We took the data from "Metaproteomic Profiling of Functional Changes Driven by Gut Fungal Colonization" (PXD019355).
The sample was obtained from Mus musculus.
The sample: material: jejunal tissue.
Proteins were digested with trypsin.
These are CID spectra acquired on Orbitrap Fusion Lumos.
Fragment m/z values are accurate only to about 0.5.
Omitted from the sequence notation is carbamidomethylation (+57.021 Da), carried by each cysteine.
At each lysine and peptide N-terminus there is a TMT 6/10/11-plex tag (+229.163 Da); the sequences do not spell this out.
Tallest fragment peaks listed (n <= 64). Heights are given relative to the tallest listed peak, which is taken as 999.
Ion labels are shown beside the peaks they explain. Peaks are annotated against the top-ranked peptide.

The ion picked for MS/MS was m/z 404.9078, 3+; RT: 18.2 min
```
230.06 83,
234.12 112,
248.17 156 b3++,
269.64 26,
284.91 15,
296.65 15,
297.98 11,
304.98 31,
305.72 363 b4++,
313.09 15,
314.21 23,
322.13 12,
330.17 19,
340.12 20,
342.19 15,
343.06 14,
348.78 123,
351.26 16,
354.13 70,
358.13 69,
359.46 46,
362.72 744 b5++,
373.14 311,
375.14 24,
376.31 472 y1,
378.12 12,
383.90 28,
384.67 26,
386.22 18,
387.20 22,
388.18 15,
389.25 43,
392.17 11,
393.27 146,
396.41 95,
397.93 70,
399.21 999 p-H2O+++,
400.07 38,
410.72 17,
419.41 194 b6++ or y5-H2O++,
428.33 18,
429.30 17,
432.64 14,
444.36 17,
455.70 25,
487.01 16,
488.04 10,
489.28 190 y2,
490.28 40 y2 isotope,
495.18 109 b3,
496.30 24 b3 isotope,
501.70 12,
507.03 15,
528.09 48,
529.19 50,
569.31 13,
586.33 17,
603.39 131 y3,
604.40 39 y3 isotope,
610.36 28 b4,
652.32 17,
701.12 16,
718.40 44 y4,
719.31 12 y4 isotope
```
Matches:
- GAHDNLK (secure)
Precursor mass error: -1.0 ppm
Matched intensity: 65%
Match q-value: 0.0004
From protein: Fatty acid-binding protein, intestinal (Fabp2, P55050)